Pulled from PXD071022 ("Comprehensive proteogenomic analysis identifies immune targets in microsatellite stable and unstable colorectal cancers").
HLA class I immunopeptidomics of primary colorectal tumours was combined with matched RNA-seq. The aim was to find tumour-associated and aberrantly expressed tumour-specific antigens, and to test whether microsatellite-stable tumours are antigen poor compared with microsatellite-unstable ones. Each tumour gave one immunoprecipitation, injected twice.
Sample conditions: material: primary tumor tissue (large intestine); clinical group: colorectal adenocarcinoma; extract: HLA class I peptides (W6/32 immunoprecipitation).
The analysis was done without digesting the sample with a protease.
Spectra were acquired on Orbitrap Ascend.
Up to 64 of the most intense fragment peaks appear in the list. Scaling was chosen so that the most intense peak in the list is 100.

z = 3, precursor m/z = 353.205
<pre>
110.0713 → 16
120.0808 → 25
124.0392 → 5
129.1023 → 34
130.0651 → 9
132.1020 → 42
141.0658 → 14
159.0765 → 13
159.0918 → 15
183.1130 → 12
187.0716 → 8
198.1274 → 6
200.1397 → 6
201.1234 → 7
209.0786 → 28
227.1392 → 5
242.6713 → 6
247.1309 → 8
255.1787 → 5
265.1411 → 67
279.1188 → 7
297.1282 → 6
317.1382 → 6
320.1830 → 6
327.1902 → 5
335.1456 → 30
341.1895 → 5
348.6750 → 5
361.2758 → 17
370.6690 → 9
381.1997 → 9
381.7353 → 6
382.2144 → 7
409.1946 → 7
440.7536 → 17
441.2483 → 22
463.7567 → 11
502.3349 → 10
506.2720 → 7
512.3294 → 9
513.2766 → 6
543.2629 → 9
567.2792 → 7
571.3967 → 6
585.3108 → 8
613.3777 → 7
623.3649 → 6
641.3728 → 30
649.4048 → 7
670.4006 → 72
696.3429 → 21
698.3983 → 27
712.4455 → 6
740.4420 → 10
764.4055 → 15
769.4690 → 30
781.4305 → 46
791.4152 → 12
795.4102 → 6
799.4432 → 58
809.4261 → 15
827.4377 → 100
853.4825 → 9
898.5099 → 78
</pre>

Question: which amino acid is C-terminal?
Leucine or isoleucine, symbol L/I.

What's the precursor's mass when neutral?
In daltons, 1056.593, from (m/z − 1.00728) × 3.

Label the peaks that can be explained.
y1 (132.1020); b2 (187.0716); b5 (585.3108); b6 (698.3983); b7 (827.4377); b8 2+ (463.7567); b6-NH3 2+ (341.1895); b7-H2O (809.4261); a2 (159.0765); a6 (670.4006); a7 (799.4432); int KRNL (512.3294); int RNLE (513.2766)

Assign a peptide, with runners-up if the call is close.
GEKRNLEVL
Conf.: high

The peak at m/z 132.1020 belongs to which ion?
The identity of the m/z 132.1020 peak is y1: the last residue (L), charge 1+.

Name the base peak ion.
You are looking at b7 at m/z 827.4377, which corresponds to the first 7 residues (GEKRNLE), charge 1+.

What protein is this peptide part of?
Integrator complex subunit 1 (INTS1, Q8N201), residues 567 to 575.